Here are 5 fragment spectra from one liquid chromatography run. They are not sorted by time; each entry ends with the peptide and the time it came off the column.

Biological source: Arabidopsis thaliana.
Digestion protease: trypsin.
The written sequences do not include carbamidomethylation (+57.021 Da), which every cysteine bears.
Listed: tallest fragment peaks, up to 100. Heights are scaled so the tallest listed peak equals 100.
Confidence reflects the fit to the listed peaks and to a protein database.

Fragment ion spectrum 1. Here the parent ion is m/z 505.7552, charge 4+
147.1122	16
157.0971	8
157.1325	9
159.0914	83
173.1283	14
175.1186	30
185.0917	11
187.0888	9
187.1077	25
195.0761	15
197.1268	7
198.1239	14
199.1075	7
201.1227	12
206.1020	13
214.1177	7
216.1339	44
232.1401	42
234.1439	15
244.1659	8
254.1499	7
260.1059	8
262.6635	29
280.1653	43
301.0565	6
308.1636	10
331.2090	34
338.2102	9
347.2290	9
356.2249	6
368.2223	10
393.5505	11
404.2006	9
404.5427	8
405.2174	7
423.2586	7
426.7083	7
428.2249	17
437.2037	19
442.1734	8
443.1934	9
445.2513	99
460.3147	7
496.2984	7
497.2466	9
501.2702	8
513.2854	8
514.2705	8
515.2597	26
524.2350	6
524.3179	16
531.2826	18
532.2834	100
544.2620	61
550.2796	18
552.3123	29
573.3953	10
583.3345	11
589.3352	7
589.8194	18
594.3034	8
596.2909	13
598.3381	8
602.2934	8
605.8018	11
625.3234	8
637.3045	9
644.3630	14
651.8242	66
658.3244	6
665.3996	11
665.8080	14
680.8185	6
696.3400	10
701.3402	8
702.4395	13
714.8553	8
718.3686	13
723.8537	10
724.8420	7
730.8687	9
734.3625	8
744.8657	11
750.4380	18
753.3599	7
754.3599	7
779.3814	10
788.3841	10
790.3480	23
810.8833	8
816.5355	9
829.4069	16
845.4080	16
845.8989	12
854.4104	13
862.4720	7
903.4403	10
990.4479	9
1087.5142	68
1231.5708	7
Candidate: SKPSLGNRPSYDWSNVGR
Conf.: almost certain
Next best: none close
Peaks accounted for: b3++ (157.0971); imm W (159.0914); internal SL-CO (173.1283); y1 (175.1186); internal PS (185.0917); b2-H2O (198.1239); b2-NH3 (199.1075); internal SL (201.1227); internal NV (214.1177); b2 (216.1339); y2 (232.1401); y3 (331.2090); y4-NH3 (428.2249); y4 (445.2513); y5-H2O (514.2705); y5-NH3 (515.2597); y5 (532.2834); b6-H2O (552.3123); y16+++ (602.2934); b12++ (651.8242); y6-NH3 (701.3402); y6 (718.3686); b13++ (744.8657); y13++ (754.3599); b14-H2O++ (779.3814); b14++ (788.3841); b15++ (845.4080); y15-NH3++ (845.8989); y15++ (854.4104)
RT (min): 37.0

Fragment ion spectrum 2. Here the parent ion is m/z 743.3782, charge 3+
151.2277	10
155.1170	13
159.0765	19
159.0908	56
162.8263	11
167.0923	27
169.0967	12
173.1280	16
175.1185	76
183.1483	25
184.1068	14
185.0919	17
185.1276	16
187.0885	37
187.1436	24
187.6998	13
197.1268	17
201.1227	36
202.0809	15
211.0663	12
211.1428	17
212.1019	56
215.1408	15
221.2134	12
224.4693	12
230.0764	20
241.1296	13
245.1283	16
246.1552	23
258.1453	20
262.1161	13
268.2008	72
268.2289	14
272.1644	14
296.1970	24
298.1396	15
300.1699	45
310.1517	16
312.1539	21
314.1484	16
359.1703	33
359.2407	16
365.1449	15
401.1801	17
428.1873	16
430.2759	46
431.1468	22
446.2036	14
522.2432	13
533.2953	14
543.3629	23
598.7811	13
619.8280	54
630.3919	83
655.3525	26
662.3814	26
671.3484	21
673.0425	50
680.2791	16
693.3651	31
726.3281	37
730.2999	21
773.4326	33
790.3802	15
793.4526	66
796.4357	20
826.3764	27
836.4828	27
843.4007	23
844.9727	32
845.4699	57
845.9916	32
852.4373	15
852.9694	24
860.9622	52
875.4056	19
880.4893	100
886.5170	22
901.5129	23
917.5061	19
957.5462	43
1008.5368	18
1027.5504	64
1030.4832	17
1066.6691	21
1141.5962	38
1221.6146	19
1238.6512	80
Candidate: NDNSLWLFPNFSYSLAIAR
Conf.: almost certain
Next best: none close
Peaks accounted for: imm W (159.0908); y1 (175.1185); a2 (202.0809); b2 (230.0764); y2 (246.1552); internal FPN (359.1703); y3 (359.2407); y4 (430.2759); b4 (431.1468); internal PNFS (446.2036); y5 (543.3629); y11++ (619.8280); y6 (630.3919); y12++ (693.3651); y7 (793.4526); b7-NH3 (826.3764); b7 (843.4007); y8 (880.4893); y9 (1027.5504); y10 (1141.5962); y11-NH3 (1221.6146); y11 (1238.6512)
RT (min): 152.1

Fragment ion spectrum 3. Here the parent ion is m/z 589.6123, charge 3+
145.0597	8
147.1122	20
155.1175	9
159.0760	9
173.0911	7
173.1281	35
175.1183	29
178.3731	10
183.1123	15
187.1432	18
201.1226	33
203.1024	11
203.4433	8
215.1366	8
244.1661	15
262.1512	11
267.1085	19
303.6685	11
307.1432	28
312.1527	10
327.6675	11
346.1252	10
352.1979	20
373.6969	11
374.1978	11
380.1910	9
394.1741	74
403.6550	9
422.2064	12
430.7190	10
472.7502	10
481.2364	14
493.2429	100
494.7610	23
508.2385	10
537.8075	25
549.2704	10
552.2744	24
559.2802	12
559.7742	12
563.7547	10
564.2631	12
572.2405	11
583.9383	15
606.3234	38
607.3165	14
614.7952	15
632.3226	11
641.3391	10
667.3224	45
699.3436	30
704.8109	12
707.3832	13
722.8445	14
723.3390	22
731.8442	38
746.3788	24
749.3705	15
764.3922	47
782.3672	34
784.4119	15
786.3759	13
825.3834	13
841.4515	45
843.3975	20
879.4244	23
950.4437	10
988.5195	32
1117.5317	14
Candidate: TLHEAFSGCGTIVSCK
Conf.: almost certain
Next best: none close
Peaks accounted for: internal SG (145.0597); y1 (147.1122); internal GT (159.0760); a2 (187.1432); b2 (215.1366); internal HE (267.1085); y5++ (303.6685); y2 (307.1432); b3 (352.1979); y7-H2O++ (373.6969); internal LHE (380.1910); y3 (394.1741); b8++ (422.2064); b4 (481.2364); y4 (493.2429); b5 (552.2744); b11-H2O++ (572.2405); precursor-NH3+++ (583.9383); y5 (606.3234); b6 (699.3436); y6 (707.3832); y7-H2O (746.3788); y7 (764.3922); b7 (786.3759); b8-H2O (825.3834); b8 (843.3975)
RT (min): 36.1

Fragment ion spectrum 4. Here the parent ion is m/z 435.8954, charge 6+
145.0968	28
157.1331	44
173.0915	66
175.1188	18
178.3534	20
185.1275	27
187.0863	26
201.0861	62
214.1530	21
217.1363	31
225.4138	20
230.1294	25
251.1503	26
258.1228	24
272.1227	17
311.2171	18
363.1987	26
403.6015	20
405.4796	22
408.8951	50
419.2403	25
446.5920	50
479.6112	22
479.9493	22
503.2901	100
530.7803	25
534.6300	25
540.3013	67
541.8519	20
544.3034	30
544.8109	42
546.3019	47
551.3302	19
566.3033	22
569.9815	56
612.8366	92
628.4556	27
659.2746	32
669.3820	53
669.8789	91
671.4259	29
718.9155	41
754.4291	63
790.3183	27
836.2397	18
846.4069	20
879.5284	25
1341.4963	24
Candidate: AWQDTGMLAEAVLHAHAHGRPTLK
Conf.: almost certain
Next best: none close
Peaks accounted for: internal LA-CO (157.1331); internal AE-CO (173.0915); internal LA (185.1275); internal AE (201.0861); a2 (230.1294); internal LH (251.1503); b2 (258.1228); internal AEA (272.1227); y11+++ (408.8951); y12+++ (446.5920); y13+++ (479.6112); y13+++ isotope (479.9493); y14+++ (503.2901); y10++ (544.3034); y15+++ (546.3019); y16+++ (569.9815); y11++ (612.8366); b6 (659.2746); y12++ (669.3820); y6 (671.4259); y13++ (718.9155); y14++ (754.4291); b7 (790.3183); y8 (879.5284)
RT (min): 95.0

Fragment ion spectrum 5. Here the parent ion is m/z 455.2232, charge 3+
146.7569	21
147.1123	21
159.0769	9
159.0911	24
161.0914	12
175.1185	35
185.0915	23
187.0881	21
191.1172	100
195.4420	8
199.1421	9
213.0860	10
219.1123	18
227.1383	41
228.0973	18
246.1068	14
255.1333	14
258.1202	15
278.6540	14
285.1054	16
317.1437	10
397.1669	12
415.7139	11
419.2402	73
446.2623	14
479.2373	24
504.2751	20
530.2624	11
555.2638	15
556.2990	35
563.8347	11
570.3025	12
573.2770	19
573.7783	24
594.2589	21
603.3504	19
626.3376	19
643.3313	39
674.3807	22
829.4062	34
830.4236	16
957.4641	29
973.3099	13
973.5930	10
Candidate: AFSTGAWSHPFR
Conf.: almost certain
Next best: none close
Peaks accounted for: internal TG (159.0769); imm W (159.0911); y1 (175.1185); a2 (191.1172); b2 (219.1123); internal STG-H2O (228.0973); internal STG (246.1068); y4++ (278.6540); internal STGA (317.1437); y3 (419.2402); y8++ (479.2373); y4 (556.2990); y10++ (573.2770); y10++ isotope (573.7783); y5 (643.3313); y6 (829.4062); y8 (957.4641)
RT (min): 51.1